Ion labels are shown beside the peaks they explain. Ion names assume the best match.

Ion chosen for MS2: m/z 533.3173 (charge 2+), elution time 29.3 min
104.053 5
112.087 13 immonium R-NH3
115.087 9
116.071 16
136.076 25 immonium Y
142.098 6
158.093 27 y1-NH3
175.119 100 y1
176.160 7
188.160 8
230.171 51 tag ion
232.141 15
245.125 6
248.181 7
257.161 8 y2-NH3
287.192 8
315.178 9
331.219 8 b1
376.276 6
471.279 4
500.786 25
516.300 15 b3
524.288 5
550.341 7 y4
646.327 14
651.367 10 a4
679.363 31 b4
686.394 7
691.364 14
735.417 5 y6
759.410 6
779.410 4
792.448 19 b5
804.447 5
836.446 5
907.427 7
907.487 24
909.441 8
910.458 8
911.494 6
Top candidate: [+229.1629]-TQGYIVR 0.98
Modifications: a TMT 6/10/11-plex tag on the N-terminus | Theoretical neutral mass: 1064.6181 Da | Error: +1.8 ppm | Explained intensity: 57% | Backbone bonds with an ion: 5 of 6 | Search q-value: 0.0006 | Protein: Peroxisomal multifunctional enzyme type 2 (HSD17B4, I3KAV2) | Position in protein: 243-249 | Protein's organism: Oreochromis niloticus | Neutral mass: 1064.620 Da
Further peaks fit a co-eluting peptide: [+229.1629]-GPSYGLSR (2+, m/z 533.30): b3 471.279, b5 691.364, y7 779.410, b6 804.447

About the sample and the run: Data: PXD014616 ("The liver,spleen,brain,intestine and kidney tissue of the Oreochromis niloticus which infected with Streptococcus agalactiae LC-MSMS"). Material from Oreochromis niloticus niloticus was analysed. Experimental condition: fraction: 5. The digesting enzyme was trypsin. Fragmentation: HCD; instrument: Q Exactive.